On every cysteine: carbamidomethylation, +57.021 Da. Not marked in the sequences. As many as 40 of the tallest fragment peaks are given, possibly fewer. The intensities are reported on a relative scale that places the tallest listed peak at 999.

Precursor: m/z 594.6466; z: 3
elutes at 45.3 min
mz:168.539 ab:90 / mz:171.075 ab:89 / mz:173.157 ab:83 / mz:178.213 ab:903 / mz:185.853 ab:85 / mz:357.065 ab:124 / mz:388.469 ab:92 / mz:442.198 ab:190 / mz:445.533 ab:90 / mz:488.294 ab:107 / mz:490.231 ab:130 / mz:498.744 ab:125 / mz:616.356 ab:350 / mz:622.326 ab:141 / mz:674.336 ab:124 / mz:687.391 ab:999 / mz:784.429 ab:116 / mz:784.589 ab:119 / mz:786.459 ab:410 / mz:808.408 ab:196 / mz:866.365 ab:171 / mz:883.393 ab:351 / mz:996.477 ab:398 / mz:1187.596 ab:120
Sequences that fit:
#1 NTSSHVQELVAQK(gg)AR (90%)
Modified residues: a diglycine remnant of ubiquitin on K13; Formula: C73H124N26O26; Share of listed intensity explained: 58%; Protein match: E3 ubiquitin-protein ligase RFWD3 (RFWD3, Q6PCD5); Protein positions: 571-585; Order not fixed by the main ion series: N1-E8, K13-R15
Peak annotations: [(488.294, "y3"), (616.356, "y4"), (687.391, "y5"), (786.459, "y6"), (883.393, "b8"), (442.198, "b8(2+)"), (996.477, "b9"), (498.744, "b9(2+)"), (866.365, "b8-17"), (490.231, "b9-17(2+)")]

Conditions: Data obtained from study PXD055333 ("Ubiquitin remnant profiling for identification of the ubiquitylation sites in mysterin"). The sample analysed here came from Homo sapiens. Sample conditions: strain: HEK293T; material: cells; genotype: mysterin wild type overexpression; extract: K-ε-GG ubiquitin remnant peptide enrichment. The digesting enzyme was trypsin. Fragmentation was carried out by HCD, with Orbitrap Fusion Lumos as the instrument.